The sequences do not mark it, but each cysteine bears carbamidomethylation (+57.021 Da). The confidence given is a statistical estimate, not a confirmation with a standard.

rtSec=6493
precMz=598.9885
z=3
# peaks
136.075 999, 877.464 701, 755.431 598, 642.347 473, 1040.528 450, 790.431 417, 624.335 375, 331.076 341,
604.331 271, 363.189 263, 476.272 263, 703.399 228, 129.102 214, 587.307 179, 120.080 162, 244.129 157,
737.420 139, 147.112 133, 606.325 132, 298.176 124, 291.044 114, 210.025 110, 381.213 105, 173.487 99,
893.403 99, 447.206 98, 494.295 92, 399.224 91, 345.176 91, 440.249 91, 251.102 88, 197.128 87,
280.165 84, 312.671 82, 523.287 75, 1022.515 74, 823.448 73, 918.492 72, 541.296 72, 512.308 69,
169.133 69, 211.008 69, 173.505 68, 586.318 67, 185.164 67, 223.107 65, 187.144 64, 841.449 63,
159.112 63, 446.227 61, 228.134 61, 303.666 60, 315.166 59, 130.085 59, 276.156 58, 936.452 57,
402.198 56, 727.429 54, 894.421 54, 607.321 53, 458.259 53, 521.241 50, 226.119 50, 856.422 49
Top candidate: KDPVTTIYSSVQLSEK (prob. 99%)
Calculated monoisotopic mass: 1793.9411 Da
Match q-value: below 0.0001
Protein match: CD84 antigen (Cd84, A0A0R4J0K5)
Species: Mus musculus
Stretches of unproven order: K1-D2, P3-V4
Peak identities: 147.112 -> y1; 276.156 -> y2; 363.189 -> y3; 476.272 -> y4; 604.331 -> y5; 703.399 -> y6; 790.431 -> y7; 877.464 -> y8; 1040.528 -> y9; 244.129 -> b2; 440.249 -> b4; 541.296 -> b5; 642.347 -> b6; 755.431 -> b7; 918.492 -> b8; 129.102 -> y1-H2O; 130.085 -> y1-NH3; 345.176 -> y3-H2O; 458.259 -> y4-H2O; 586.318 -> y5-H2O; 587.307 -> y5-NH3; 1022.515 -> y9-H2O; 226.119 -> b2-H2O; 523.287 -> b5-H2O; 624.335 -> b6-H2O; 312.671 -> b6-H2O++; 737.420 -> b7-H2O; 169.133 -> internal PV-CO; 197.128 -> internal PV; 223.107 -> internal YS-CO; 228.134 -> internal VQ; 251.102 -> internal YS; 280.165 -> internal PVT-H2O; 298.176 -> internal PVT; 315.166 -> internal SVQ; 399.224 -> internal PVTT; 402.198 -> internal SSVQ; 512.308 -> internal PVTTI; 136.075 -> immonium Y

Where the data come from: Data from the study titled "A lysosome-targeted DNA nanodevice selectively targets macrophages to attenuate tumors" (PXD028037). Material from Mus musculus was analysed. Enzyme used for proteolysis: trypsin. Instrument used: Orbitrap Fusion Lumos. Fragmentation used: HCD.